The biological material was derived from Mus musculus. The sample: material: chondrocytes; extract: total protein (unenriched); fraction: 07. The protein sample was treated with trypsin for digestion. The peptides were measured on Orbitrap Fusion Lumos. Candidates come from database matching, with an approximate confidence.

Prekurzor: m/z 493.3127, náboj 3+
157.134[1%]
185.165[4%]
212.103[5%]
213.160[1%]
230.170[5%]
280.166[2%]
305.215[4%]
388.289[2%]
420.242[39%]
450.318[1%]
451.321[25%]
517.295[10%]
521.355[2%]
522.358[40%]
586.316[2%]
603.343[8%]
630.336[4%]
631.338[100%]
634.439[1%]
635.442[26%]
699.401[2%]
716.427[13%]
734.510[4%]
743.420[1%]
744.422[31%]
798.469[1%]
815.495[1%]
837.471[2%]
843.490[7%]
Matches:
1. (tmtpro)-DPNIVIAK(tmtpro) (confidence 99%)
Mods: a TMTpro tag on the N-terminus and a TMTpro tag on K8
Share of listed intensity explained: 92%
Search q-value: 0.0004
Protein match: Protein disulfide-isomerase A3 (Pdia3, P27773)
Measured neutral mass: 1476.916 Da
Peaks accounted for: internal IV-CO 185.17 | internal PN 212.10 | internal IV 213.16 | intact tag 305.22 | b1 420.24 | y1 451.32 | b2 517.30 | y2 522.36 | a3 603.34 | b3 631.34 | y3 635.44 | a4 716.43 | y4 734.51 | b4 744.42 | a5 815.50 | b5 843.49